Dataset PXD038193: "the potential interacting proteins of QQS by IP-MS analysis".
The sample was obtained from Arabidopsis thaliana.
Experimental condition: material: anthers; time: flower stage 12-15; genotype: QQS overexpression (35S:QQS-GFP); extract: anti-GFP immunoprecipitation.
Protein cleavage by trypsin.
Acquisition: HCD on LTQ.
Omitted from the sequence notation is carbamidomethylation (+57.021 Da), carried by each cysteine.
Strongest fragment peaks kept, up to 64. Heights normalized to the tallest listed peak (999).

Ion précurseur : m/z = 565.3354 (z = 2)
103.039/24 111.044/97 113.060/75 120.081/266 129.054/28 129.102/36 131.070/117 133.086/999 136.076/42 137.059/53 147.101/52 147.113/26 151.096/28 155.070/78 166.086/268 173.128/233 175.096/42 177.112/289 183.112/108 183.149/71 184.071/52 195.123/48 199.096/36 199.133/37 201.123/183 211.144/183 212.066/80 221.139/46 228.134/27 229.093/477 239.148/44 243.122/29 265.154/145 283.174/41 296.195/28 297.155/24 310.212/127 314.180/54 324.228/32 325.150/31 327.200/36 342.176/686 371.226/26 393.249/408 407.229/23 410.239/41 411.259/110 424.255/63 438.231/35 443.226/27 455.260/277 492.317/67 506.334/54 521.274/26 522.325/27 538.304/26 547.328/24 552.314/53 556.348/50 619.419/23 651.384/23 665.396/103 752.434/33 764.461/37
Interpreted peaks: 120.08 Imm-F; 166.09 y1; 212.07 b2-NH3; 229.09 b2; 265.15 y2; 310.21 internal PLV; 314.18 a3; 324.23 internal IIP; 325.15 b3-NH3; 342.18 b3; 411.26 internal PLVT; 438.23 b4-NH3; 455.26 b4; 552.31 b5; 665.40 b6; 764.46 b7
Hits: {"NNIIPLVTVF": "confident"}
Modified residues: none
Elemental formula: C54H88N12O14
Calculated mass: 1128.6543 Da
Error: +1.7 ppm
Explained intensity: 40%
Precursor neutral mass: 1128.656 Da
Termini: one end was not made by the enzyme
Order not fixed by the main ion series: none